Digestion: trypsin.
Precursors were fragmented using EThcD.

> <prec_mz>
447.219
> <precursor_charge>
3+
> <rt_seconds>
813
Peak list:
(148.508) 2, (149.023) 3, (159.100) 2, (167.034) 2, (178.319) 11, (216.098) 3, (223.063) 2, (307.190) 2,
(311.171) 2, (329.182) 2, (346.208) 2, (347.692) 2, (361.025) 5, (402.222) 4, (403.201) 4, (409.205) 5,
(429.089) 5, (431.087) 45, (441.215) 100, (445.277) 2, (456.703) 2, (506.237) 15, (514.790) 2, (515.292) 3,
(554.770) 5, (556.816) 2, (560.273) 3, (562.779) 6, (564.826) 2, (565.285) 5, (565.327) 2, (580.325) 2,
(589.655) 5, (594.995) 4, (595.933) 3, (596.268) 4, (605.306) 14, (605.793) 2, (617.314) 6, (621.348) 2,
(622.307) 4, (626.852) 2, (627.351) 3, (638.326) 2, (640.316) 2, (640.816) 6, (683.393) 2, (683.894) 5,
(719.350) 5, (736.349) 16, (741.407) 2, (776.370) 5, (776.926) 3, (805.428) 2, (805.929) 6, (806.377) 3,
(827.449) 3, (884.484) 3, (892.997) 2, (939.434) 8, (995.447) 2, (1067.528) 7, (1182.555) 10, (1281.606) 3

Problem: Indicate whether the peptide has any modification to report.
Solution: Yes. Present: carbamidomethylation on C6.

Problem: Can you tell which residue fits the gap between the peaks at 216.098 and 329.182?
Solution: The gap amounts to 113.084; the matching residue is leucine or isoleucine (L/I) at residue mass 113.084.

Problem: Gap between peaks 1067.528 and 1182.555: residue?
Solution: For a gap of 115.027, the match is aspartate (D), with residue mass 115.027.

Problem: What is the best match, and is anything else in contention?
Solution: GGTIVC[Carbamidomethyl]NGYKDR
Certainty: 0.99
Alternatives: none in contention

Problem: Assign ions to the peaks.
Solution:
ion	m/z
y5	638.326
y7(2+) +C[Carbamidomethyl]N	456.703
y8(2+) +V	506.237
y9(2+) +I	562.779
y10(3+) +T	409.205
z1 +R	159.100
z3 +KD	402.222
z4 +Y	565.285
z5 +G	622.307
z6 +N	736.349
z8 +VC[Carbamidomethyl]	995.447
z9(2+) +I	554.770
b3 +GGT	216.098
b4 +I	329.182
c4	346.208
c5 +V	445.277
c6 +C[Carbamidomethyl]	605.306
c7 +N	719.350
c8 +G	776.370
c9 +Y	939.434
c10 +K	1067.528
c11 +D	1182.555
b4-H2O	311.171
prec-H2O(3+)	441.215